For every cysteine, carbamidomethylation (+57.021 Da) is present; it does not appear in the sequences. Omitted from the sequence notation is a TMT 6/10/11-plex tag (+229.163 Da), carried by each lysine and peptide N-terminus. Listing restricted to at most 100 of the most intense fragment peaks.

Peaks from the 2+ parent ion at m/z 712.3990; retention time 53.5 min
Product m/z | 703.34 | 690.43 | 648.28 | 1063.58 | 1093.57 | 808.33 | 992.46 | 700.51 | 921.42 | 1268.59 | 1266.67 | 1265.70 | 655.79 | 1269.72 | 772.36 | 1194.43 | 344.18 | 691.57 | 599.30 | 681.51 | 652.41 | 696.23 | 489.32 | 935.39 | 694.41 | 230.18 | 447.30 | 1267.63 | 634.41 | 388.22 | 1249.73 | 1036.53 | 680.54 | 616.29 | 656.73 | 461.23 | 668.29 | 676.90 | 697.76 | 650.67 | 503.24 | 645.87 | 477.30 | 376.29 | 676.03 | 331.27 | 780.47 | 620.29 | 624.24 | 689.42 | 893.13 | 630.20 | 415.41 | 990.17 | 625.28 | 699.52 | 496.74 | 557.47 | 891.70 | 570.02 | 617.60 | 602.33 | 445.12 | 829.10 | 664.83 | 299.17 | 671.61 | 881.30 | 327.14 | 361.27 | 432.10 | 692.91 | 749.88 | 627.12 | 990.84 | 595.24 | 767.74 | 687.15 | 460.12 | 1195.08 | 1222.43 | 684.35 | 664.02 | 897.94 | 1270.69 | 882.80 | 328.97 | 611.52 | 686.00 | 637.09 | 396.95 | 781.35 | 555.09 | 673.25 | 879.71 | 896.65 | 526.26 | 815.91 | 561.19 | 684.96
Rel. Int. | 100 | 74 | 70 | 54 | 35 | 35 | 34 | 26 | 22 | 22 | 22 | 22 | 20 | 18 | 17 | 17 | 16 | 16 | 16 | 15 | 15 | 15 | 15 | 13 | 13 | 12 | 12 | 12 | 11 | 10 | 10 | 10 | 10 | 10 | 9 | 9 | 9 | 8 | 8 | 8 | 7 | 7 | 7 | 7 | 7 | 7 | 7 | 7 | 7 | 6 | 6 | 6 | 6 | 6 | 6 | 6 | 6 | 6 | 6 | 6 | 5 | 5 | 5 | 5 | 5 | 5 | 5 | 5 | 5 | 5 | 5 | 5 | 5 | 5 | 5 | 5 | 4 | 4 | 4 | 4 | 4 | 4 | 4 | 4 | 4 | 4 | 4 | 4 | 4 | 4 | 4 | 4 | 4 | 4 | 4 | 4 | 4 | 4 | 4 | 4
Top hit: TGTYGVLAAWR
Match confidence: 99%
Mods: only the fixed ones; Elemental formula: C63[13C]4H103N16[15N]O17; Theoretical neutral mass: 1422.7822 Da; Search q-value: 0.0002; Protein: Intercellular adhesion molecule 2 (Icam2, P35330); Protein positions: 256-266; Organism: Mus musculus; Stretches of unproven order: G5-V6
Labelled peaks:
* 703.34 = p-H2O++
* 1063.58 = b9
* 1093.57 = y10
* 808.33 = b6
* 992.46 = b8
* 921.42 = b7
* 772.36 = y7
* 344.18 = y2-NH3
* 599.30 = y5-NH3
* 652.41 = b4
* 489.32 = b3
* 935.39 = y8
* 634.41 = b4-H2O
* 388.22 = b2
* 1249.73 = b10
* 1036.53 = y9
* 616.29 = y5
* 461.23 = a3
* 503.24 = y4
* 331.27 = b1
* 624.24 = a4
* 432.10 = y3

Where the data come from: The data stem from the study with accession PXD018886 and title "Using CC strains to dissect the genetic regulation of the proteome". Derived from Mus musculus. Conditions of this sample: material: liver; strain: Collaborative Cross inbred strains (mixed); mixed: 10 Collaborative Cross mice of both sexes plus pooled reference channel. Peptides were generated by digestion with trypsin. Spectra were recorded on Orbitrap Fusion Lumos using CID fragmentation. Low-resolution MS/MS; allow 0.5 m/z on fragment masses.